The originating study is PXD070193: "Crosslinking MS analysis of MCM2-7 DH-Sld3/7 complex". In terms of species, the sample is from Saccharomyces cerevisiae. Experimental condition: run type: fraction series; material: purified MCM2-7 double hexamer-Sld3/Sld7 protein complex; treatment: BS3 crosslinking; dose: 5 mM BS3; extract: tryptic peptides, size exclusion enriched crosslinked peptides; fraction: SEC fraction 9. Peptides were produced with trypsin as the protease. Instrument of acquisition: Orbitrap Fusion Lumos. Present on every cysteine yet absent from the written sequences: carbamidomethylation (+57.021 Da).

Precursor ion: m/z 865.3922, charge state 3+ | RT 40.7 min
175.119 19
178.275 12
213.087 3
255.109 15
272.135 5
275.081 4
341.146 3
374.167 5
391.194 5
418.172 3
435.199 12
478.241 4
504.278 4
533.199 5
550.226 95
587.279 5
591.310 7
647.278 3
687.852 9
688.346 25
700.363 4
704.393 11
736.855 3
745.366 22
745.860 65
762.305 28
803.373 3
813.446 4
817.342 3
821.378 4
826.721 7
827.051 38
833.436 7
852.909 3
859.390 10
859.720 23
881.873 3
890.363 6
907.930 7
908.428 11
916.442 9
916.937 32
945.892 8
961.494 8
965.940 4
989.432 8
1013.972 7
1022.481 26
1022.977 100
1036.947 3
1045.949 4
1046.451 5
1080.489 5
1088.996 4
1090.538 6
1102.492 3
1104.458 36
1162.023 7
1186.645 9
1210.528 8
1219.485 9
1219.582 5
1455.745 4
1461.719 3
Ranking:
#1 DRYDPDQVDDREQ(deam)QELSLSER (99%)
Elemental formula: C105H164N32O45
Theoretical neutral mass: 2593.1528 Da
Mass error: +0.7 ppm
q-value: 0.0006
From protein: DNA replication licensing factor MCM2 (MCM2, P29469)
Order not shown by the fragments: S19-E20
Annotation:
| m/z | ion |
|---|---|
| 175.119 | y1 |
| 213.087 | internal DP |
| 255.109 | b2-NH3 |
| 272.135 | b2 |
| 341.146 | internal PDQ |
| 374.167 | y3-NH3 |
| 391.194 | y3 |
| 418.172 | b3-NH3 |
| 435.199 | b3 |
| 504.278 | y4 |
| 533.199 | b4-NH3 |
| 550.226 | b4 |
| 591.310 | y5 |
| 647.278 | b5 |
| 688.346 | y11 2+ |
| 704.393 | y6 |
| 736.855 | y12-H2O 2+ |
| 745.860 | y12 2+ |
| 762.305 | b6 |
| 803.373 | y13 2+ |
| 817.342 | b13 2+ |
| 827.051 | y20 3+ |
| 833.436 | y7 |
| 852.909 | y14 2+ |
| 859.390 | parent-H2O 3+ |
| 859.720 | parent-NH3 3+ |
| 890.363 | b7 |
| 907.930 | y15-H2O 2+ |
| 908.428 | y15-NH3 2+ |
| 916.937 | y15 2+ |
| 945.892 | b15 2+ |
| 961.494 | y8 |
| 965.940 | y16-NH3 2+ |
| 989.432 | b8 |
| 1013.972 | y17-H2O 2+ |
| 1022.977 | y17 2+ |
| 1036.947 | b17-H2O 2+ |
| 1045.949 | b17 2+ |
| 1046.451 | b17 2+ 13C |
| 1080.489 | y18 2+ |
| 1090.538 | y9 |
| 1102.492 | b18 2+ |
| 1104.458 | b9 |
| 1162.023 | y19 2+ |
| 1210.528 | b20 2+ |
| 1219.485 | b10 |
| 1219.582 | y10 |